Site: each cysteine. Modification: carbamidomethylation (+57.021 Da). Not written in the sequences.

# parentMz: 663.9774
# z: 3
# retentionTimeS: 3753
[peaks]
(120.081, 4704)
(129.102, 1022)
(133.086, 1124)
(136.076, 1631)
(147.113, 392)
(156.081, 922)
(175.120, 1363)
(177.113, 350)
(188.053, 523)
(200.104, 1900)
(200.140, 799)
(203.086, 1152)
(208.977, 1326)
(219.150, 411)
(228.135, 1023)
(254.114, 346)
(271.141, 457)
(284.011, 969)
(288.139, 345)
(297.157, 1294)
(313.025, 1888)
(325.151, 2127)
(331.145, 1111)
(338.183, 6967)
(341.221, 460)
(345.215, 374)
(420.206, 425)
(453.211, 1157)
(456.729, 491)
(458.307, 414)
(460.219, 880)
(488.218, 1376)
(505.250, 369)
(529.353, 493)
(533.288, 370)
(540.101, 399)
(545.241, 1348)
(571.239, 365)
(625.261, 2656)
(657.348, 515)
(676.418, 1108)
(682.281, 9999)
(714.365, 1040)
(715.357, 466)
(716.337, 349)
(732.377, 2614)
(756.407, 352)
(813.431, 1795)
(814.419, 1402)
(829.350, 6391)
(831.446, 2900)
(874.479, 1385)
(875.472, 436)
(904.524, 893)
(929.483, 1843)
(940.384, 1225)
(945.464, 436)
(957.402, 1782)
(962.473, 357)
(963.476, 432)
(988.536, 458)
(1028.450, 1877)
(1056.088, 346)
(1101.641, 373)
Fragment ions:
120.081,Imm-F
136.076,Imm-Y
175.120,y1+
200.104,b2+
203.086,int(MA)
228.135,int(GLG)
254.114,b3-NH3+
271.141,b3+
288.139,int(GVM)
325.151,b4-NH3+
331.145,int(MAQ)
338.183,y2+
453.211,y3+
488.218,b5-NH3+
505.250,b5+
545.241,b6-NH3+
571.239,y10-H2O++
625.261,y5+
682.281,y6+
714.365,b8-H2O+
732.377,b8+
813.431,b9-H2O+
814.419,b9-NH3+
829.350,y7+
831.446,b9+
940.384,y8-NH3+
945.464,b10-NH3+
957.402,y8+
962.473,b10+
963.476,b10+ 13C
1028.450,y9+
What it could be:
1. QAAAYGLGVMAQFGGDDYR (99%)
PTMs: none | Molecular formula: C87H128N24O28S | Calculated mass: 1988.9051 Da | Precursor mass error: +2.7 ppm | Cleavages seen: 13 of 18 | Protein: Ran-binding protein 6 (RANBP6, O60518) | Residues: 931-949 | Organism: Homo sapiens | Neutral mass: 1988.910 Da

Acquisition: Origin (species): Homo sapiens. The digesting enzyme was trypsin. Fragmentation technique: HCD.